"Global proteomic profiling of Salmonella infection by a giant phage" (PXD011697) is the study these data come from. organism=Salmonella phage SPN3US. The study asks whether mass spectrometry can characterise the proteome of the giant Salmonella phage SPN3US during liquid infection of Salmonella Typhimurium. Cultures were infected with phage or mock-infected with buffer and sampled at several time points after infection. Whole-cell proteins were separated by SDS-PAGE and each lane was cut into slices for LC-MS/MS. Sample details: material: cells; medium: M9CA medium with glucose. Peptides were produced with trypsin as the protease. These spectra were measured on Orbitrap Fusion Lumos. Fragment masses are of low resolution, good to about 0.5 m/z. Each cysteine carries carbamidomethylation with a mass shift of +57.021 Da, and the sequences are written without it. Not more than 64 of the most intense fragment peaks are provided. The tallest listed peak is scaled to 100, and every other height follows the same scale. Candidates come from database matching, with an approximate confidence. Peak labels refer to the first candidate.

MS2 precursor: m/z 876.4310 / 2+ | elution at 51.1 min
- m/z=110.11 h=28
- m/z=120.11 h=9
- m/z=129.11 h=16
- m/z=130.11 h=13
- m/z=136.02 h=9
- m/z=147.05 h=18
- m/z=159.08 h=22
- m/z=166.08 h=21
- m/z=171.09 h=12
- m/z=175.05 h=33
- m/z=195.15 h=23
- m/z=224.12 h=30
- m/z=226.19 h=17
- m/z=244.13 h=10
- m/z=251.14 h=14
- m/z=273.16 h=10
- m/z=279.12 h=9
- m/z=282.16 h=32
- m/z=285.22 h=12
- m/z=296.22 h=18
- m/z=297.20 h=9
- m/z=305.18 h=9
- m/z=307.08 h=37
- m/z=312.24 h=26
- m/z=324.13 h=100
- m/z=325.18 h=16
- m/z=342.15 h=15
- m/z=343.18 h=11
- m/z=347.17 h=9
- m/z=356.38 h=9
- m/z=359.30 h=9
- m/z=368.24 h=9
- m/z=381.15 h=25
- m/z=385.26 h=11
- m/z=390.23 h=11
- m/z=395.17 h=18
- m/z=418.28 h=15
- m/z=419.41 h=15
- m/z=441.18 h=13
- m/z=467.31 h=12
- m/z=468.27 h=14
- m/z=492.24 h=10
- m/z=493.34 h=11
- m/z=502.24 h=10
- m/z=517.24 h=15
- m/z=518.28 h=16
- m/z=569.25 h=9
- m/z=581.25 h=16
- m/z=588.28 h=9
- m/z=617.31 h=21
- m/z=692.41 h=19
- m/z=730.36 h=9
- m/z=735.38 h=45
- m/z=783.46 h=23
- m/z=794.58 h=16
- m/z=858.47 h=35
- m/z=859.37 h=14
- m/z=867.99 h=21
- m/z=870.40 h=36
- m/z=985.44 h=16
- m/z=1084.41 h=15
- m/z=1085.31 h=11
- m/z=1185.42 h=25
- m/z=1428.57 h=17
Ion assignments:
110.11,imm H
175.05,y1
296.22,a2
312.24,y2
324.13,b2
381.15,b3
441.18,y3
468.27,b4
493.34,y8^2
569.25,y4
783.46,y6
870.40,y7
985.44,y8
1084.41,y9
1085.31,y9 iso1
1185.42,y10
1428.57,y13
Best hit: WHGSVTVDSTIQEHR
Chance of being right: 99%
Modifications: none | Elemental formula: C75H114N24O25 | Calculated mass: 1750.8387 Da | Error: +5.0 ppm | Intensity explained: 36% | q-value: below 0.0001 | Neutral mass: 1750.847 Da